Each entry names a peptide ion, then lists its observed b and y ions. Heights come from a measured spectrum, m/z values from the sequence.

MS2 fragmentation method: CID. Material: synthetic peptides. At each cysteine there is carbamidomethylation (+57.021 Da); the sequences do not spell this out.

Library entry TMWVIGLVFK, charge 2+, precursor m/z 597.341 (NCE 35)
pic 233.0954 intensité 180 b2 | pic 294.1812 intensité 70 y2 | pic 338.7232 intensité 10 y6^2 | pic 388.2574 intensité 20 y7^2 | pic 393.2496 intensité 70 y3 | pic 419.1747 intensité 170 b3 | pic 481.2971 intensité 270 y8^2 | pic 506.3337 intensité 130 y4 | pic 518.2432 intensité 190 b4 | pic 546.8174 intensité 50 y9^2
pic 563.3552 intensité 340 y5 | pic 631.3272 intensité 180 b5 | pic 676.4392 intensité 300 y6 | pic 688.3487 intensité 70 b6 | pic 775.5076 intensité 280 y7 | pic 801.4327 intensité 60 b7 | pic 900.5012 intensité 30 b8 | pic 961.5870 intensité 999 y8 | pic 1047.5696 intensité 40 b9

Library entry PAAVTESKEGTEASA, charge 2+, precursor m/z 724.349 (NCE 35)
pic 240.1343 intensité 290 b3 | pic 248.1241 intensité 20 y3 | pic 339.2027 intensité 370 b4 | pic 377.1667 intensité 40 y4 | pic 396.6903 intensité 30 y8^2 | pic 440.2504 intensité 160 b5 | pic 457.2349 intensité 20 b9^2 | pic 478.2144 intensité 30 y5 | pic 485.7456 intensité 20 b10^2 | pic 535.2358 intensité 70 y6
pic 536.2695 intensité 100 b11^2 | pic 555.2515 intensité 20 y11^2 | pic 569.2930 intensité 410 b6 | pic 600.7908 intensité 260 b12^2 | pic 604.7857 intensité 50 y12^2 | pic 636.3093 intensité 440 b13^2 | pic 640.3043 intensité 80 y13^2 | pic 656.3250 intensité 250 b7 | pic 664.2784 intensité 230 y7 | pic 675.8228 intensité 529 y14^2
pic 679.8253 intensité 659 b14^2 | pic 784.4199 intensité 280 b8 | pic 792.3734 intensité 300 y8 | pic 879.4054 intensité 649 y9 | pic 913.4625 intensité 210 b9 | pic 970.4840 intensité 90 b10 | pic 1008.4480 intensité 410 y10 | pic 1071.5317 intensité 160 b11 | pic 1109.4957 intensité 999 y11 | pic 1200.5742 intensité 160 b12
pic 1208.5641 intensité 190 y12 | pic 1271.6113 intensité 110 b13 | pic 1279.6012 intensité 230 y13 | pic 1350.6383 intensité 40 y14

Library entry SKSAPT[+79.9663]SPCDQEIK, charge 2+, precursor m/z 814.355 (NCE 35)
pic 260.1969 intensité 150 y2 | pic 303.1663 intensité 20 b3 | pic 374.2034 intensité 440 b4 | pic 389.2395 intensité 50 y3 | pic 445.2078 intensité 30 y7^2 | pic 471.2562 intensité 20 b5 | pic 488.7238 intensité 10 y8^2 | pic 517.2980 intensité 579 y4 | pic 579.2308 intensité 140 y9^2 | pic 627.7573 intensité 190 y10^2
pic 632.3250 intensité 90 y5 | pic 652.2702 intensité 90 b6 | pic 663.2758 intensité 40 y11^2 | pic 706.7918 intensité 60 y12^2 | pic 739.3022 intensité 240 b7 | pic 741.3026 intensité 30 b13^2 | pic 770.8393 intensité 180 y13^2 | pic 792.3557 intensité 120 y6 | pic 836.3550 intensité 10 b8 | pic 889.4084 intensité 999 y7
pic 976.4404 intensité 619 y8 | pic 996.3856 intensité 40 b9 | pic 1111.4126 intensité 420 b10 | pic 1157.4545 intensité 410 y9 | pic 1239.4712 intensité 50 b11 | pic 1254.5072 intensité 609 y10 | pic 1325.5443 intensité 60 y11 | pic 1368.5138 intensité 120 b12 | pic 1412.5763 intensité 290 y12 | pic 1481.5978 intensité 40 b13

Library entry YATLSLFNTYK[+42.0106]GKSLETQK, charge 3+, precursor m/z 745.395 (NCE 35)
pic 235.1077 intensité 30 b2 | pic 275.1714 intensité 10 y2 | pic 336.1554 intensité 60 b3 | pic 376.2191 intensité 20 y3 | pic 417.2400 intensité 10 y7^2 | pic 445.7507 intensité 70 y8^2 | pic 449.2395 intensité 50 b4 | pic 505.2617 intensité 10 y4 | pic 530.8035 intensité 50 y9^2 | pic 536.2715 intensité 20 b5
pic 612.3351 intensité 40 y10^2 | pic 618.3457 intensité 20 y5 | pic 649.3555 intensité 50 b6 | pic 662.8590 intensité 70 y11^2 | pic 672.8453 intensité 40 b11^2 | pic 701.3561 intensité 20 b12^2 | pic 705.3777 intensité 100 y6 | pic 719.8804 intensité 170 y12^2 | pic 765.4036 intensité 60 b13^2 | pic 793.4147 intensité 500 y13^2
pic 796.4240 intensité 20 b7 | pic 808.9196 intensité 20 b14^2 | pic 849.9567 intensité 310 y14^2 | pic 865.4616 intensité 10 b15^2 | pic 893.4727 intensité 999 y15^2 | pic 950.0148 intensité 320 y16^2 | pic 980.5068 intensité 20 b17^2 | pic 1000.5386 intensité 909 y17^2 | pic 1011.5146 intensité 20 b9 | pic 1036.0571 intensité 70 y18^2
pic 1044.5360 intensité 50 b18^2 | pic 1324.7107 intensité 10 y11 | pic 1344.6835 intensité 20 b11